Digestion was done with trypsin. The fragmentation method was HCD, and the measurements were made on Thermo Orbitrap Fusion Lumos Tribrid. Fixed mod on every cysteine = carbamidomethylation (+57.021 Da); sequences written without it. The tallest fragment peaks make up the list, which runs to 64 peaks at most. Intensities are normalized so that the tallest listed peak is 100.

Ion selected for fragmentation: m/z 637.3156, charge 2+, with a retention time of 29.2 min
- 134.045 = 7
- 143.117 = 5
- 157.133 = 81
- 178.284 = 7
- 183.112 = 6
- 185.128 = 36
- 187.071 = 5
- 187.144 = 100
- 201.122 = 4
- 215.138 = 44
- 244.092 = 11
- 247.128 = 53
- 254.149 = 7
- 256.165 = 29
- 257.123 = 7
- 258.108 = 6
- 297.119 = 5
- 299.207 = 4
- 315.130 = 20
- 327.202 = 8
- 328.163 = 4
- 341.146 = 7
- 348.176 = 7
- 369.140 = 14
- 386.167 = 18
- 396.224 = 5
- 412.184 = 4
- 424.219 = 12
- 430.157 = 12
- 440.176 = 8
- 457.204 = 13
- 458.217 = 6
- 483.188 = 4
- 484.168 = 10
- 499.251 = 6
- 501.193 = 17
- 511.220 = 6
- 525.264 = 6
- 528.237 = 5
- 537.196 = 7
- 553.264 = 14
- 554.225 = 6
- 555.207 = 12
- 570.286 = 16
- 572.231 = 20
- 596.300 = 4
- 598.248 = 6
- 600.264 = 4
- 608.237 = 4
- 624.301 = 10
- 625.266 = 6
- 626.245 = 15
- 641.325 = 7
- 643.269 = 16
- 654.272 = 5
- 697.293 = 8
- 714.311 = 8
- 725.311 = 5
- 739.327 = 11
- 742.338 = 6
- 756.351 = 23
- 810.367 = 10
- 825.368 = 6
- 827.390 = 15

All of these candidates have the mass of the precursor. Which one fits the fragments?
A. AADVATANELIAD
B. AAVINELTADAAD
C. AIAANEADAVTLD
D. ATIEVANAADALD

C, namely AIAANEADAVTLD.

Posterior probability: 99%
Explained peaks:
m/z 134.045: y_1
m/z 157.133: a_2
m/z 185.128: b_2
m/z 247.128: y_2
m/z 256.165: b_3
m/z 257.123: internal AAN
m/z 258.108: internal ADA
m/z 297.119: internal ANE-H2O
m/z 299.207: a_4
m/z 315.130: internal ANE
m/z 327.202: b_4
m/z 348.176: y_3
m/z 386.167: internal AANE
m/z 424.219: b_5-NH3
m/z 430.157: internal NEAD
m/z 553.264: b_6-NH3
m/z 570.286: b_6
m/z 624.301: b_7-NH3
m/z 641.325: b_7
m/z 739.327: b_8-NH3
m/z 756.351: b_8
m/z 810.367: b_9-NH3
m/z 827.390: b_9